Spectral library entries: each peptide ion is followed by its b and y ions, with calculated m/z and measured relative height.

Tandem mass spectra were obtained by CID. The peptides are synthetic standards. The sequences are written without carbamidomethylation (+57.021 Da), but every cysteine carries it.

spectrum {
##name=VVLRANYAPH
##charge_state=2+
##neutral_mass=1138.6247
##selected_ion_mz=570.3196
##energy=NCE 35
#m/z (Th)	RA [%]	Ion
253.130	25	y2
324.167	2	y3
408.740	2	b7++
444.259	3	b8++
468.329	2	b4
471.251	3	y8++
487.230	2	y4
492.785	2	b9++
520.785	2	y9++
539.366	5	b5
653.409	4	b6
672.310	2	y6
816.473	14	b7
828.411	1	y7
887.510	100	b8
941.495	3	y8
984.562	5	b9
}

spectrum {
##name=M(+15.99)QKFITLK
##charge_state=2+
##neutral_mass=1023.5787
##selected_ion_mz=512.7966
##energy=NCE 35
#m/z (Th)	RA [%]	Ion
147.113	8	y1
260.197	16	y2
276.101	28	b2
361.245	44	y3
375.250	8	y6++
383.202	12	b6++
404.196	12	b3
439.744	16	b7++
474.329	28	y4
551.265	12	b4
621.397	100	y5
664.349	32	b5
749.492	80	y6
765.396	28	b6
877.551	12	y7
878.480	56	b7
}

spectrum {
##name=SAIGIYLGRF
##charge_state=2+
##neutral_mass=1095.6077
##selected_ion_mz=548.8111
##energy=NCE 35
#m/z (Th)	RA [%]	Ion
166.086	6	y1
272.160	9	b3
322.187	8	y2
329.182	12	b4
379.209	47	y3
384.724	2	y6++
413.235	5	y7++
442.266	44	b5
466.272	100	b9++
469.777	45	y8++
492.293	26	y4
505.295	4	y9++
605.329	16	b6
655.356	86	y5
718.413	25	b7
768.440	9	y6
775.435	5	b8
825.462	37	y7
931.536	34	b9
938.546	5	y8
}

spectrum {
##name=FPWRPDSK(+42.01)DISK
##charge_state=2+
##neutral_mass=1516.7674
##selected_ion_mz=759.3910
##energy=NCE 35
#m/z (Th)	RA [%]	Ion
234.145	18	y2
245.128	2	b2
347.229	26	y3
400.198	1	b6++
417.714	2	y7++
431.208	4	b3
443.714	3	b7++
462.256	10	y4
466.240	1	y8++
528.767	6	b8++
544.291	5	y9++
586.280	36	b9++
587.309	28	b4
632.361	8	y5
637.330	14	y10++
642.822	17	b10++
684.362	15	b5
686.338	43	b11++
719.393	87	y6
799.389	93	b6
834.420	2	y7
886.421	8	b7
931.473	36	y8
1056.526	15	b8
1087.574	10	y9
1171.553	100	b9
1273.654	8	y10
1284.637	60	b10
1370.706	7	y11
1371.669	29	b11
}

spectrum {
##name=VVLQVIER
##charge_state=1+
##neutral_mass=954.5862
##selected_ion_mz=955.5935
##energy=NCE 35
#m/z (Th)	RA [%]	Ion
304.162	6	y2
312.228	24	b3
417.246	10	y3
440.287	100	b4
516.314	21	y4
539.355	86	b5
644.373	17	y5
652.439	35	b6
757.457	16	y6
781.482	20	b7
856.525	4	y7
}

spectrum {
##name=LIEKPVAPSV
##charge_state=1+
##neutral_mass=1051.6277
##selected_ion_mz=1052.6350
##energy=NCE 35
#m/z (Th)	RA [%]	Ion
302.171	4	y3
356.218	2	b3
373.208	4	y4
484.313	4	b4
569.329	34	y6
581.366	2	b5
680.434	14	b6
697.424	13	y7
751.471	100	b7
826.467	5	y8
848.524	4	b8
935.556	5	b9
}

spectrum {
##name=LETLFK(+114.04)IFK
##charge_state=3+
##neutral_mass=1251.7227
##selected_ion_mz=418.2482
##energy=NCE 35
#m/z (Th)	RA [%]	Ion
147.113	11	y1
243.134	48	b2
294.181	63	y2
325.205	24	y4++
344.182	9	b3
398.739	18	y5++
407.265	54	y3
455.281	10	y6++
457.266	24	b4
480.282	4	b7++
505.805	100	y7++
553.816	5	b8++
570.327	47	y8++
604.334	16	b5
649.403	17	y4
796.472	19	y5
846.472	7	b6
959.556	2	b7
}

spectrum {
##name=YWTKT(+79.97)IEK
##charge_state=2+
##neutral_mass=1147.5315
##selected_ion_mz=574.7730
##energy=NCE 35
#m/z (Th)	RA [%]	Ion
276.155	10	y2
285.630	2	y4++
290.150	1	b4++
349.678	3	y5++
350.150	55	b2
380.657	4	b5++
389.239	17	y3
400.202	6	y6++
437.199	4	b6++
451.198	24	b3
493.241	22	y7++
501.720	10	b7++
579.293	6	b4
698.348	15	y5
760.307	3	b5
799.396	100	y6
873.391	3	b6
985.475	5	y7
1002.433	16	b7
}

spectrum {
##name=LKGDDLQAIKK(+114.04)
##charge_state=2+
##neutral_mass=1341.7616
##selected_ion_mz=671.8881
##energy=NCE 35
#m/z (Th)	RA [%]	Ion
242.186	15	b2
261.156	46	y1
299.208	2	b3
321.676	1	b6++
389.251	74	y2
414.235	15	b4
502.335	27	y3
522.788	2	y8++
529.262	40	b5
541.814	5	b10++
551.299	5	y9++
573.372	46	y4
615.346	59	y10++
642.346	18	b6
701.430	13	y5
770.404	24	b7
814.515	52	y6
841.441	26	b8
929.541	28	y7
954.525	70	b9
1044.568	17	y8
1082.620	49	b10
1101.590	100	y9
}

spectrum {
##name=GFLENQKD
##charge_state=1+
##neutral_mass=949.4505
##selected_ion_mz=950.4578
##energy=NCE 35
#m/z (Th)	RA [%]	Ion
318.181	4	b3
390.198	7	y3
447.224	8	b4
504.241	40	y4
561.267	11	b5
633.284	18	y5
689.325	49	b6
746.368	100	y6
817.420	95	b7
893.436	2	y7
}